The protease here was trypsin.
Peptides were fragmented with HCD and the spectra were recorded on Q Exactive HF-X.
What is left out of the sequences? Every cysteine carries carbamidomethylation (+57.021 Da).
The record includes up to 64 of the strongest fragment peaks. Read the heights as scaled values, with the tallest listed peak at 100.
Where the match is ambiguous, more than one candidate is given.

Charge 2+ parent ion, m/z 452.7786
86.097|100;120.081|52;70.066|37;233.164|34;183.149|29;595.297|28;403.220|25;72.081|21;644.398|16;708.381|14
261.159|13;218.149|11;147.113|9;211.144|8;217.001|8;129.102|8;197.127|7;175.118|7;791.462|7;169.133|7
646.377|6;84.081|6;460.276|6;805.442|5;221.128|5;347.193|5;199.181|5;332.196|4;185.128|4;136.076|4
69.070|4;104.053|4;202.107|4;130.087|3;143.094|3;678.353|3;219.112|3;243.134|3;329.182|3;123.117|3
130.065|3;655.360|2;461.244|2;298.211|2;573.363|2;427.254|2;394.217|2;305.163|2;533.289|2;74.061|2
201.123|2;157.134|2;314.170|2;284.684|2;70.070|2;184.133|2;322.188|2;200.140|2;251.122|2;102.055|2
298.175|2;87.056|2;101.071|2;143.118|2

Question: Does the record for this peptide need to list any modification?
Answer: No, none to report.

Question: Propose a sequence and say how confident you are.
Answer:
- IFAILEAK: confident

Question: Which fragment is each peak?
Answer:
* 84.081 = K-NH3 immonium
* 86.097 = L/I immonium
* 102.055 = E immonium
* 120.081 = F immonium
* 129.102 = y(1)-H2O+
* 130.087 = y(1)-NH3+
* 147.113 = y(1)+
* 157.134 = internal AI-CO
* 185.128 = internal AI
* 200.140 = y(2)-H2O+
* 201.123 = y(2)-NH3+
* 218.149 = y(2)+
* 219.112 = internal FA
* 233.164 = a(2)+
* 243.134 = internal LE
* 261.159 = b(2)+
* 298.211 = internal AIL
* 314.170 = internal LEA
* 329.182 = y(3)-H2O+
* 332.196 = b(3)+
* 347.193 = y(3)+
* 427.254 = internal AILE
* 460.276 = y(4)+
* 573.363 = y(5)+
* 644.398 = y(6)+
* 791.462 = y(7)+

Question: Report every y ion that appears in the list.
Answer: y1, y2, y3, y4, y5, y6 and y7.